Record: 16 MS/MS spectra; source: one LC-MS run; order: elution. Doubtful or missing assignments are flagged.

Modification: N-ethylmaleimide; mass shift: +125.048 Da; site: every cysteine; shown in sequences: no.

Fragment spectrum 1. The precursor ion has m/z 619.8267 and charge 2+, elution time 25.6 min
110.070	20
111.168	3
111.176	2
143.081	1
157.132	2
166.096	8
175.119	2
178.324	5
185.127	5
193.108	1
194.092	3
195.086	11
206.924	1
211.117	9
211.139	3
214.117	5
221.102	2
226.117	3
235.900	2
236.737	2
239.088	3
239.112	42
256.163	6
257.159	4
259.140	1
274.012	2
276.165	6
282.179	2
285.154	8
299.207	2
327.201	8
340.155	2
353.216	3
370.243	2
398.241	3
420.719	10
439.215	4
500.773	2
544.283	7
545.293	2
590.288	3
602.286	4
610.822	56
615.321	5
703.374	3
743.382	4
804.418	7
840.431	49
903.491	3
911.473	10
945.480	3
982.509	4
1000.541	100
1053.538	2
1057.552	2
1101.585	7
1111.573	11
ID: HTPVTLANETR (secure)
Calculated mass: 1237.6415 Da
Fragment matches: 175.119 [y1+] | 276.165 [y2+] | 590.288 [y5+] | 703.374 [y6+] | 804.418 [y7+] | 903.491 [y8+] | 1000.541 [y9+] | 500.773 [y9++] | 1101.585 [y10+] | 239.112 [b2+] | 259.140 [y2-NH3+] | 221.102 [b2-H2O+] | 945.480 [b9-H2O+] | 211.117 [a2+] | 610.822 [prec-H2O++] | 157.132 [int. LA-CO] | 185.127 [int. LA] | 110.070 [H immonium]

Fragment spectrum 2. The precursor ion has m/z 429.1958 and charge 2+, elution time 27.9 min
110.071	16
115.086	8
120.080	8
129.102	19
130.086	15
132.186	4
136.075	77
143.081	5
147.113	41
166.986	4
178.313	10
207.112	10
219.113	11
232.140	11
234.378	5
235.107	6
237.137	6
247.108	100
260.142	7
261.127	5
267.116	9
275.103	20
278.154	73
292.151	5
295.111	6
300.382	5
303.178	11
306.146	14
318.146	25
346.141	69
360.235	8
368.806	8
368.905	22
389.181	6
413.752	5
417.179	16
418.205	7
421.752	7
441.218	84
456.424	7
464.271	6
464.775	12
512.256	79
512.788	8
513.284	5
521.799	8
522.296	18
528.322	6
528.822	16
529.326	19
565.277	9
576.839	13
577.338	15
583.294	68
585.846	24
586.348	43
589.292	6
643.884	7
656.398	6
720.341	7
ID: [Glu->pyro-Glu]-EYAAYMK (favoured)
Fragment matches: 147.113 [y1+] | 278.154 [y2+] | 441.218 [y3+] | 512.256 [y4+] | 583.294 [y5+] | 292.151 [y5++] | 275.103 [b2+] | 346.141 [b3+] | 417.179 [b4+] | 129.102 [y1-H2O+] | 130.086 [y1-NH3+] | 260.142 [y2-H2O+] | 261.127 [y2-NH3+] | 247.108 [a2+] | 318.146 [a3+] | 389.181 [a4+] | 115.086 [int. AA-CO] | 143.081 [int. AA] | 207.112 [int. YA-CO] | 235.107 [int. YA] | 267.116 [int. YM-CO] | 295.111 [int. YM] | 306.146 [int. YAA] | 136.075 [Y immonium]

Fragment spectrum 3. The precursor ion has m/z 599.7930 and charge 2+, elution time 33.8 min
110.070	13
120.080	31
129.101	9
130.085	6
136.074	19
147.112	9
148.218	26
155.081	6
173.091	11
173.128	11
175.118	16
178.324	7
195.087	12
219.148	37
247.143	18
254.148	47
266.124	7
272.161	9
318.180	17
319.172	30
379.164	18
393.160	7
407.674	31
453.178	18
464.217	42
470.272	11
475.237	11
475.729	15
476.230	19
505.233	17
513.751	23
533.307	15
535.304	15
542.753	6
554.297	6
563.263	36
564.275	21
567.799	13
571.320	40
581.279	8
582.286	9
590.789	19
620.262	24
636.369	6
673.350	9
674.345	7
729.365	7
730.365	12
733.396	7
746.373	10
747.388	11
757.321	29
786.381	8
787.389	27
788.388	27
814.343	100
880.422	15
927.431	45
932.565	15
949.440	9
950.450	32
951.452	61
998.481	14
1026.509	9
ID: ATVIGHDADSGR (secure)
Calculated mass: 1197.5738 Da
Fragment matches: 175.118 [y1+] | 319.172 [y3+] | 505.233 [y5+] | 620.262 [y6+] | 757.321 [y7+] | 379.164 [y7++] | 814.343 [y8+] | 407.674 [y8++] | 927.431 [y9+] | 464.217 [y9++] | 513.751 [y10++] | 564.275 [y11++] | 173.091 [b2+] | 272.161 [b3+] | 880.422 [b9+] | 155.081 [b2-H2O+] | 254.148 [b3-H2O+] | 949.440 [b10-H2O+] | 590.789 [prec-H2O++] | 195.087 [int. GH] | 110.070 [H immonium]

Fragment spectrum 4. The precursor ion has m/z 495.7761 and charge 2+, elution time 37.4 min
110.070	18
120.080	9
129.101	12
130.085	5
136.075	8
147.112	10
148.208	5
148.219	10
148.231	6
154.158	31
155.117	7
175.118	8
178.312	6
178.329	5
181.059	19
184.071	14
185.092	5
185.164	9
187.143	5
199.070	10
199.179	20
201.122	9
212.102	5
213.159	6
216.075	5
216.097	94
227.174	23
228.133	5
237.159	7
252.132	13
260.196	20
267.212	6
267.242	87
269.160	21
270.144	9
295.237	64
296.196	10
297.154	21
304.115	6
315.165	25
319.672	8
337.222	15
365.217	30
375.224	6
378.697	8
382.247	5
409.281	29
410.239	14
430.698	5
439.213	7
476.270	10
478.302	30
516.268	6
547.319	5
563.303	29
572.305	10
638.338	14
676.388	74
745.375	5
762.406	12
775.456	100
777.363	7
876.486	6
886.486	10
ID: SQVLSTDLK (secure)
Calculated mass: 989.5393 Da
Fragment matches: 147.112 [y1+] | 260.196 [y2+] | 375.224 [y3+] | 476.270 [y4+] | 563.303 [y5+] | 676.388 [y6+] | 775.456 [y7+] | 216.097 [b2+] | 315.165 [b3+] | 129.101 [y1-H2O+] | 130.085 [y1-NH3+] | 886.486 [y8-NH3+] | 199.070 [b2-NH3+] | 297.154 [b3-H2O+] | 410.239 [b4-H2O+] | 304.115 [int. STD]

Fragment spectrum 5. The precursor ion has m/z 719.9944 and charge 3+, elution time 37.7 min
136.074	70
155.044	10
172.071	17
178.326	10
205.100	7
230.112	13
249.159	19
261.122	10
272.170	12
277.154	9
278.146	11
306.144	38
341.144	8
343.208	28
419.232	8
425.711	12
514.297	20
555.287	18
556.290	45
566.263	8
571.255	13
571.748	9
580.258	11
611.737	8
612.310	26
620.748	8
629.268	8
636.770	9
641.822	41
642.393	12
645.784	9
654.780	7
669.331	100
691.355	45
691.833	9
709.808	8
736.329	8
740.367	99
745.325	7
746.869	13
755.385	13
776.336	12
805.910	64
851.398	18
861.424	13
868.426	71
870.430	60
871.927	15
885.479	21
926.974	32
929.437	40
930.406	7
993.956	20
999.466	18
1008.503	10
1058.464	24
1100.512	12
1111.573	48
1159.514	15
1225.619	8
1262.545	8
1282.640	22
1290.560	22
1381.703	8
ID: GNEN[Deamidated]GRFPGQTMQAGGPDAPR (secure)
Calculated mass: 2156.9658 Da
Fragment matches: 272.170 [y2+] | 343.208 [y3+] | 555.287 [y5+] | 278.146 [y5++] | 612.310 [y6+] | 669.331 [y7+] | 740.367 [y8+] | 868.426 [y9+] | 999.466 [y10+] | 1100.512 [y11+] | 691.833 [y14++] | 871.927 [y17++] | 929.437 [y18++] | 993.956 [y19++] | 172.071 [b2+] | 629.268 [b6+] | 776.336 [b7+] | 930.406 [b9+] | 1058.464 [b10+] | 1159.514 [b11+] | 580.258 [b11++] | 1290.560 [b12+] | 645.784 [b12++] | 709.808 [b13++] | 745.325 [b14++] | 851.398 [y9-NH3+] | 425.711 [y9-H2O++] | 155.044 [b2-NH3+] | 571.255 [b11-H2O++] | 571.748 [b11-NH3++] | 636.770 [b12-H2O++] | 736.329 [b14-H2O++] | 230.112 [int. QT] | 341.144 [int. GPDA]

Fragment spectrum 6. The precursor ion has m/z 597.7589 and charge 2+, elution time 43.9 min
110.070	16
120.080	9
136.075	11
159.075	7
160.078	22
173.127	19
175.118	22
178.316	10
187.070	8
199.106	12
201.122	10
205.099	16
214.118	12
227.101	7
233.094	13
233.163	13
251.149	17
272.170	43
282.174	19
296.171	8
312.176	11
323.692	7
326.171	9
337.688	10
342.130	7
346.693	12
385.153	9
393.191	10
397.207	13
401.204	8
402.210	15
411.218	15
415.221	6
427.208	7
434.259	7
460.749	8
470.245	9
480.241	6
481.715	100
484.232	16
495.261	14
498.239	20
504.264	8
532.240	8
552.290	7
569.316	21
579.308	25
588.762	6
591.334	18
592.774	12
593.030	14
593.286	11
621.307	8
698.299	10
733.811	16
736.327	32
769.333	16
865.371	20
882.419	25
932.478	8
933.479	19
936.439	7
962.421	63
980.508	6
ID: MTPEDLDMSR (secure)
Calculated mass: 1193.5057 Da
Fragment matches: 175.118 [y1+] | 393.191 [y3+] | 621.307 [y5+] | 736.327 [y6+] | 865.371 [y7+] | 962.421 [y8+] | 481.715 [y8++] | 532.240 [y9++] | 233.094 [b2+] | 205.099 [a2+] | 342.130 [int. PED]

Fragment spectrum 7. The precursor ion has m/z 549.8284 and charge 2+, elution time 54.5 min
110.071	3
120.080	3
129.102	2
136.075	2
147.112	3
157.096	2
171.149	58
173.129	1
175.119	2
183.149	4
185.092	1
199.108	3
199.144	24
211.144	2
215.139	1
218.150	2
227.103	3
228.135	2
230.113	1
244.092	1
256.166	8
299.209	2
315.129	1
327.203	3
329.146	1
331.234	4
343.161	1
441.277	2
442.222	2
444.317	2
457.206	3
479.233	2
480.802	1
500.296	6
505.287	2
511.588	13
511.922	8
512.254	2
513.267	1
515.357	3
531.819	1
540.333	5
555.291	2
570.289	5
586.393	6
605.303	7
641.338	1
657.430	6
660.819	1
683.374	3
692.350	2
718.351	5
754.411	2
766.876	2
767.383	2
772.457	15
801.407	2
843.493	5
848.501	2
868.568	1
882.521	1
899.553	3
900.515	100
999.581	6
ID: VVGADAAAILAK (secure)
Calculated mass: 1097.6445 Da
Fragment matches: 147.112 [y1+] | 218.150 [y2+] | 331.234 [y3+] | 444.317 [y4+] | 515.357 [y5+] | 586.393 [y6+] | 657.430 [y7+] | 772.457 [y8+] | 843.493 [y9+] | 900.515 [y10+] | 999.581 [y11+] | 500.296 [y11++] | 199.144 [b2+] | 256.166 [b3+] | 327.203 [b4+] | 513.267 [b6+] | 129.102 [y1-H2O+] | 171.149 [a2+] | 299.209 [a4+] | 157.096 [int. VG] | 228.135 [int. VGA] | 244.092 [int. GAD] | 315.129 [int. GADA] | 329.146 [int. ADAA] | 343.161 [int. VGAD]

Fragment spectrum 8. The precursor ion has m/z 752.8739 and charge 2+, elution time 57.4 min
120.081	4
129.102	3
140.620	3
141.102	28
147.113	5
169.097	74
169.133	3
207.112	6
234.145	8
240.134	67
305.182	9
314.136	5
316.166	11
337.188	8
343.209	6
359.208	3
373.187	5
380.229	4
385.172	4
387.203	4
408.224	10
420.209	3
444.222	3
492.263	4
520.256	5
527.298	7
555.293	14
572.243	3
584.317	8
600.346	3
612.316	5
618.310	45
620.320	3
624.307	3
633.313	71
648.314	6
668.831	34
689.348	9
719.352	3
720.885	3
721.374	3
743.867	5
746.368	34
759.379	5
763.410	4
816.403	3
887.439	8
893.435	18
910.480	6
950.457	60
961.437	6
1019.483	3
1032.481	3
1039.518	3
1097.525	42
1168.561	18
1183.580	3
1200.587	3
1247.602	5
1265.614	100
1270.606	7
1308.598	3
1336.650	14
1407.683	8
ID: PAAPAFGFGAPTDASK (secure)
Calculated mass: 1503.7358 Da
Fragment matches: 147.113 [y1+] | 234.145 [y2+] | 305.182 [y3+] | 420.209 [y4+] | 618.310 [y6+] | 689.348 [y7+] | 746.368 [y8+] | 893.435 [y9+] | 950.457 [y10+] | 1097.525 [y11+] | 1168.561 [y12+] | 1265.614 [y13+] | 633.313 [y13++] | 1336.650 [y14+] | 668.831 [y14++] | 1407.683 [y15+] | 169.097 [b2+] | 240.134 [b3+] | 337.188 [b4+] | 408.224 [b5+] | 555.293 [b6+] | 612.316 [b7+] | 759.379 [b8+] | 816.403 [b9+] | 887.439 [b10+] | 129.102 [y1-H2O+] | 1247.602 [y13-H2O+] | 624.307 [y13-H2O++] | 141.102 [a2+] | 380.229 [a5+] | 527.298 [a6+] | 584.317 [a7+] | 743.867 [prec-H2O++] | 314.136 [int. PTD] | 316.166 [int. PAF] | 373.187 [int. PAFG] | 385.172 [int. APTD] | 387.203 [int. APAF] | 520.256 [int. PAFGF] | 120.081 [F immonium]

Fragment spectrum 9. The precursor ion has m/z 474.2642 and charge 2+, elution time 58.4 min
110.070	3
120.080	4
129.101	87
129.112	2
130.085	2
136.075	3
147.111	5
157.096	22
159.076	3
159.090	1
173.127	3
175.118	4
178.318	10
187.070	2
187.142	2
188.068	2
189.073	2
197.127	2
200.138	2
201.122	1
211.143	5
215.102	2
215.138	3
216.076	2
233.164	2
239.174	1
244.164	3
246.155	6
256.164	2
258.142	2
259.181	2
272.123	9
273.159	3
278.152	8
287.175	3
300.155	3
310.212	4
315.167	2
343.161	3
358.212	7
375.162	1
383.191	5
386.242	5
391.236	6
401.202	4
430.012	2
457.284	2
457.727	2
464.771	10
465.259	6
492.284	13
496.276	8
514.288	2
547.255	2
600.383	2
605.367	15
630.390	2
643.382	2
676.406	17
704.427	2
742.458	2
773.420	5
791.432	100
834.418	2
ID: GVDALTLMK (secure)
Calculated mass: 946.5158 Da
Fragment matches: 147.111 [y1+] | 278.152 [y2+] | 391.236 [y3+] | 492.284 [y4+] | 605.367 [y5+] | 676.406 [y6+] | 791.432 [y7+] | 157.096 [b2+] | 272.123 [b3+] | 343.161 [b4+] | 130.085 [y1-NH3+] | 773.420 [y7-H2O+] | 129.101 [a2+] | 315.167 [a4+] | 465.259 [prec-H2O++] | 159.076 [int. DA-CO] | 187.070 [int. DA] | 187.142 [int. LT-CO] | 197.127 [int. LT-H2O] | 215.102 [int. VD] | 215.138 [int. LT] | 300.155 [int. DAL] | 401.202 [int. DALT]

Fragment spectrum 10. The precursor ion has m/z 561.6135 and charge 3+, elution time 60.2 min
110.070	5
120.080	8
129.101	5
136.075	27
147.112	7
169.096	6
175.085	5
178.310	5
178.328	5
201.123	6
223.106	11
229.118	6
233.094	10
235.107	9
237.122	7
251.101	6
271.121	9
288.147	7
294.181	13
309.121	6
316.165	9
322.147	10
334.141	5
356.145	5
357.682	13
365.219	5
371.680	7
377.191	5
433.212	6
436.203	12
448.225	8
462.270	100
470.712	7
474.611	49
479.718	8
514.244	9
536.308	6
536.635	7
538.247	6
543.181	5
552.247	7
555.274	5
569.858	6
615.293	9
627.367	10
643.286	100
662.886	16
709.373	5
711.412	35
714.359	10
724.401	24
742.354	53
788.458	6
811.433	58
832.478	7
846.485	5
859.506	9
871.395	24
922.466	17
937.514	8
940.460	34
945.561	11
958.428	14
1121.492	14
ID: MRPEEVESYVPAFK via the M+1 peak (secure)
Calculated mass: 1680.8181 Da
Fragment matches: 147.112 [y1+] | 294.181 [y2+] | 365.219 [y3+] | 462.270 [y4+] | 724.401 [y6+] | 811.433 [y7+] | 433.212 [y11+++] | 288.147 [b2+] | 514.244 [b4+] | 643.286 [b5+] | 322.147 [b5++] | 742.354 [b6+] | 371.680 [b6++] | 871.395 [b7+] | 436.203 [b7++] | 958.428 [b8+] | 479.718 [b8++] | 1121.492 [b9+] | 129.101 [y1-H2O+] | 922.466 [y8-H2O+] | 271.121 [b2-NH3+] | 470.712 [b8-H2O++] | 552.247 [b9-H2O++] | 615.293 [a5+] | 714.359 [a6+] | 555.274 [prec-H2O+++] | 169.096 [int. PA] | 201.123 [int. EV-CO] | 223.106 [int. SY-CO] | 229.118 [int. EV] | 233.094 [int. SY-H2O] | 251.101 [int. SY] | 316.165 [int. PAF] | 356.145 [int. PEE] | 120.080 [F immonium] | 136.075 [Y immonium]

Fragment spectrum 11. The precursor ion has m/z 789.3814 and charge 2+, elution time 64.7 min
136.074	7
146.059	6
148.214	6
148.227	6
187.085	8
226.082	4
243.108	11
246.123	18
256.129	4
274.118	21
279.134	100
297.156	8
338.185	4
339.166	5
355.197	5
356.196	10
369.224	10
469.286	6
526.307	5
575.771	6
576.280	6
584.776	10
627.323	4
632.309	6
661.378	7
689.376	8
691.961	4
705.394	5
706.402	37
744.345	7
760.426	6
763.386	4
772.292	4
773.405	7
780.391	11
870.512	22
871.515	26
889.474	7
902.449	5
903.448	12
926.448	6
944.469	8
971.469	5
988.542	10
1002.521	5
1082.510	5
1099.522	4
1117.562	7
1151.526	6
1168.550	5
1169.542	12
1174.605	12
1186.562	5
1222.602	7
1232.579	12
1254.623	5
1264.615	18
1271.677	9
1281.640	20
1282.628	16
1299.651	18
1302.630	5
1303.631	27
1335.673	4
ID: QNLYDTVHQSLPY (secure)
Calculated mass: 1576.7522 Da
Fragment matches: 279.134 [y2+] | 944.469 [y8+] | 1222.602 [y10+] | 1335.673 [y11+] | 243.108 [b2+] | 356.196 [b3+] | 971.469 [b8+] | 1099.522 [b9+] | 1186.562 [b10+] | 1299.651 [b11+] | 226.082 [b2-NH3+] | 338.185 [b3-H2O+] | 339.166 [b3-NH3+] | 1082.510 [b9-NH3+] | 1168.550 [b10-H2O+] | 1169.542 [b10-NH3+] | 584.776 [b10-H2O++] | 1281.640 [b11-H2O+] | 1282.628 [b11-NH3+] | 780.391 [prec-H2O++] | 136.074 [Y immonium]

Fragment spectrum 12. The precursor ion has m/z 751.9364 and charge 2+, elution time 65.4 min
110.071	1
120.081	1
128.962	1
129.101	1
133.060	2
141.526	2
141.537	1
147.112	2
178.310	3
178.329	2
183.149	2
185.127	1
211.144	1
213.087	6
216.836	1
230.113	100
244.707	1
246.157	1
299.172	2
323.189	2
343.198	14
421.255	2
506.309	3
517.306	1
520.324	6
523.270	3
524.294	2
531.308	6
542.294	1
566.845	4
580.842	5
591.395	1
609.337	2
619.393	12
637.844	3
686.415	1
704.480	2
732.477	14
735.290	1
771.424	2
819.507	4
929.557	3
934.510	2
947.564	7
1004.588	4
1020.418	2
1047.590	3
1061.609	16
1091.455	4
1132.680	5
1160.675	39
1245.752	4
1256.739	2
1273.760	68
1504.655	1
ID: LLGHVVISQGGVLPN (secure)
Calculated mass: 1501.8617 Da
Fragment matches: 133.060 [y1+] | 230.113 [y2+] | 343.198 [y3+] | 421.255 [b4+] | 520.324 [b5+] | 619.393 [b6+] | 732.477 [b7+] | 819.507 [b8+] | 947.564 [b9+] | 1004.588 [b10+] | 1061.609 [b11+] | 531.308 [b11++] | 1160.675 [b12+] | 580.842 [b12++] | 1273.760 [b13+] | 213.087 [y2-NH3+] | 929.557 [b9-H2O+] | 1256.739 [b13-NH3+] | 591.395 [a6+] | 704.480 [a7+] | 1132.680 [a12+] | 183.149 [int. LP-CO] | 211.144 [int. LP] | 110.071 [H immonium]

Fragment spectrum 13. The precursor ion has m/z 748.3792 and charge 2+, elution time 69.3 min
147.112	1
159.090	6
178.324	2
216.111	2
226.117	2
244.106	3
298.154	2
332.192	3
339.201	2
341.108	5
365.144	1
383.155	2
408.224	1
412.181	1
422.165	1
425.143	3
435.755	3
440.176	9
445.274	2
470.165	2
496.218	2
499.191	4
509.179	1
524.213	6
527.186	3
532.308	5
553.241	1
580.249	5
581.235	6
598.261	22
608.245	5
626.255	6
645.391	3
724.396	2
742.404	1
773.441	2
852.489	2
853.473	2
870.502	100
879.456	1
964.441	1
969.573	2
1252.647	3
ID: GWD[Dehydrated]EGVPQLSLGQK (uncertain); GWDE[Dehydrated]GVPQLSLGQK (outside chance)
Fragment matches (top candidate): 147.112 [y1+] | 332.192 [y3+] | 445.274 [y4+] | 532.308 [y5+] | 645.391 [y6+] | 773.441 [y7+] | 870.502 [y8+] | 435.755 [y8++] | 969.573 [y9+] | 1252.647 [y12+] | 244.106 [b2+] | 470.165 [b4+] | 527.186 [b5+] | 626.255 [b6+] | 964.441 [b9+] | 852.489 [y8-H2O+] | 853.473 [y8-NH3+] | 509.179 [b5-H2O+] | 608.245 [b6-H2O+] | 216.111 [a2+] | 499.191 [a5+] | 598.261 [a6+] | 226.117 [int. PQ] | 339.201 [int. PQL] | 383.155 [int. D[Dehydrated]EGV] | 159.090 [W immonium]

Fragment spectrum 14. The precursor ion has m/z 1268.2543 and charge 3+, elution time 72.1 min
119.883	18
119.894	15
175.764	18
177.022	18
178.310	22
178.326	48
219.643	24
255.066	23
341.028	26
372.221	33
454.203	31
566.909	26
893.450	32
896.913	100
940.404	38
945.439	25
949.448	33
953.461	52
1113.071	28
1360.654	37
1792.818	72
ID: SSHAAPPSFAPSGVTSADTEIPYGDPACASSAYLPQK (uncertain)
Fragment matches: 372.221 [y3+] | 1360.654 [y12+] | 1792.818 [y16+] | 896.913 [y16++] | 454.203 [b5+]

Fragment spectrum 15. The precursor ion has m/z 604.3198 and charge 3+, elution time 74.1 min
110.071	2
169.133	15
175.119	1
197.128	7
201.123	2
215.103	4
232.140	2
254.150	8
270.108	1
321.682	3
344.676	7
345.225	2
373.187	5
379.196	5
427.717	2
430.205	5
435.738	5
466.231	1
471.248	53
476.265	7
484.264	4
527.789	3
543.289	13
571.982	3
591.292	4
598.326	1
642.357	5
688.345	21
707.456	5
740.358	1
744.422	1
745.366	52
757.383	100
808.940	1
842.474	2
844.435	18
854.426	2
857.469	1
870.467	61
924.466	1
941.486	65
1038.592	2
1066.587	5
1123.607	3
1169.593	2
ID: RTGN[Deamidated]IVDIPVGPDMLGR (probable)
Calculated mass: 1809.9407 Da
Fragment matches: 175.119 [y1+] | 232.140 [y2+] | 345.225 [y3+] | 476.265 [y4+] | 591.292 [y5+] | 688.345 [y6+] | 344.676 [y6++] | 745.366 [y7+] | 373.187 [y7++] | 844.435 [y8+] | 941.486 [y9+] | 471.248 [y9++] | 527.789 [y10++] | 1169.593 [y11+] | 430.205 [b4+] | 543.289 [b5+] | 642.357 [b6+] | 321.682 [b6++] | 757.383 [b7+] | 379.196 [b7++] | 870.467 [b8+] | 435.738 [b8++] | 484.264 [b9++] | 1066.587 [b10+] | 1123.607 [b11+] | 924.466 [y9-NH3+] | 740.358 [b7-NH3+] | 842.474 [a8+] | 1038.592 [a10+] | 169.133 [int. PV-CO] | 197.128 [int. PV] | 215.103 [int. VD] | 254.150 [int. PVG] | 270.108 [int. GPD] | 466.231 [int. PVGPD]

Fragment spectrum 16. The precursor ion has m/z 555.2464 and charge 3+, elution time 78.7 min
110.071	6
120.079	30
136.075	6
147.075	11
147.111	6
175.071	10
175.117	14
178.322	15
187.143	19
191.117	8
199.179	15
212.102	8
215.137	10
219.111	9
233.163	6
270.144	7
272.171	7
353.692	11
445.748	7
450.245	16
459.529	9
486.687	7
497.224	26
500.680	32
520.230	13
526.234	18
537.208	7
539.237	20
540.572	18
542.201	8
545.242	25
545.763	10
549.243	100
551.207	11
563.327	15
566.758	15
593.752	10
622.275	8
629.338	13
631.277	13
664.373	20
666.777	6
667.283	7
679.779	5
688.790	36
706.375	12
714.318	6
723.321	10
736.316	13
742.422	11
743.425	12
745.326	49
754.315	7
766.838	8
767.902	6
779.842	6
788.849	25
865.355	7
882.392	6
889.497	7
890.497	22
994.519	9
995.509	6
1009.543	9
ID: SSLDEFGPETLFQR, carrying a calcium ion in place of two protons (+37.947 Da) at an undetermined site (probable)
Fragment matches: 175.117 [y1+] | 450.245 [y3+] | 563.327 [y4+] | 664.373 [y5+] | 566.758 [y9++] | 631.277 [y10++] | 688.790 [y11++] | 459.529 [y11+++] | 745.326 [y12++] | 497.224 [y12+++] | 788.849 [y13++] | 526.234 [y13+++] | 175.071 [b2+] | 736.316 [b7+] | 622.275 [y10-H2O++] | 679.779 [y11-H2O++] | 779.842 [y13-H2O++] | 270.144 [b3-H2O+] | 147.075 [a2+] | 549.243 [prec-H2O+++] | 187.143 [int. TL-CO] | 215.137 [int. TL] | 120.079 [F immonium]

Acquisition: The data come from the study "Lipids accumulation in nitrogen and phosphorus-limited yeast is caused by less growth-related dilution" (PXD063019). Species in the dataset: Yarrowia lipolytica and Rhodotorula toruloides. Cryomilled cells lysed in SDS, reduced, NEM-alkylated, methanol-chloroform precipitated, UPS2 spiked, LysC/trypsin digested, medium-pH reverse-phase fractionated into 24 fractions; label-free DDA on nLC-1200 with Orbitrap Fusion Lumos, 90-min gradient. Protein cleavage by trypsin. Method used for fragmentation: HCD.